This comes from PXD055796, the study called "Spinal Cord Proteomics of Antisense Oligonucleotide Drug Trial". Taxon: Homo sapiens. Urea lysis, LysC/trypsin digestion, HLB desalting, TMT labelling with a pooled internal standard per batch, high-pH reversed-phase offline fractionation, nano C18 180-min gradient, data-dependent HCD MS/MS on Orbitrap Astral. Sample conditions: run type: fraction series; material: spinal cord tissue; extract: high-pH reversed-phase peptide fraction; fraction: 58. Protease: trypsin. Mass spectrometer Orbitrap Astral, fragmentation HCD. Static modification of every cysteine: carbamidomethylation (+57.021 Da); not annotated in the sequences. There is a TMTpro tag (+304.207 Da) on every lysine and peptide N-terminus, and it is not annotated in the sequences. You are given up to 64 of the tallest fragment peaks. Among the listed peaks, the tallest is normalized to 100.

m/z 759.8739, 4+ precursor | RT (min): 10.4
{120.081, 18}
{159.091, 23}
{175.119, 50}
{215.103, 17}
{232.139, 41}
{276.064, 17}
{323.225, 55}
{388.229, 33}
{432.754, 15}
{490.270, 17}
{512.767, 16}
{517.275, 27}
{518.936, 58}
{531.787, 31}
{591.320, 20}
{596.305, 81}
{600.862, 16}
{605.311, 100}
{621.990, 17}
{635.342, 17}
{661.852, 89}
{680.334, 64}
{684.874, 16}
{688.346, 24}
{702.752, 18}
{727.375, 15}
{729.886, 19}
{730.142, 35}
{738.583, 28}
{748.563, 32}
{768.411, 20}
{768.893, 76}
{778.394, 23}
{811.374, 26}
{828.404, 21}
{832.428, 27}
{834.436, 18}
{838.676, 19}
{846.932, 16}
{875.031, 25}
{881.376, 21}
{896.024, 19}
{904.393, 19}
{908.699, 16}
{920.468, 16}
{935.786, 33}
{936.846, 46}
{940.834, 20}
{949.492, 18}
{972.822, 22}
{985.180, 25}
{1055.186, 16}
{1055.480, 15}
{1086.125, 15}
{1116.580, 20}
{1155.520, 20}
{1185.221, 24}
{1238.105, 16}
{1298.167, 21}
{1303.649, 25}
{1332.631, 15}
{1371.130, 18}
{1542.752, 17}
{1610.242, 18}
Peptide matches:
1. HAHLTDTEIMTLVDETNMYEGVGR (confidence 0.99)
PTMs: only the fixed ones; Chemical formula: C123[13C]7H207N33[15N]2O44S2; Calculated monoisotopic mass: 3035.4653 Da; Intensity explained: 46%; Backbone bonds with an ion: 14 of 23; Protein's organism: Homo sapiens
Identified fragments: 175.119 (y(1)) | 215.103 (internal VD) | 232.139 (y(2)) | 388.229 (y(4)) | 432.754 (b(5)++) | 490.270 (b(6)++) | 517.275 (y(5)) | 518.936 (b(11)+++) | 531.787 (b(7)-H2O++) | 596.305 (b(8)-H2O++) | 605.311 (b(8)++) | 661.852 (b(9)++) | 680.334 (y(6)) | 727.375 (b(10)++) | 768.893 (b(11)-H2O++) | 811.374 (y(7)) | 834.436 (b(12)++) | 935.786 (b(22)+++) | 1155.520 (y(10))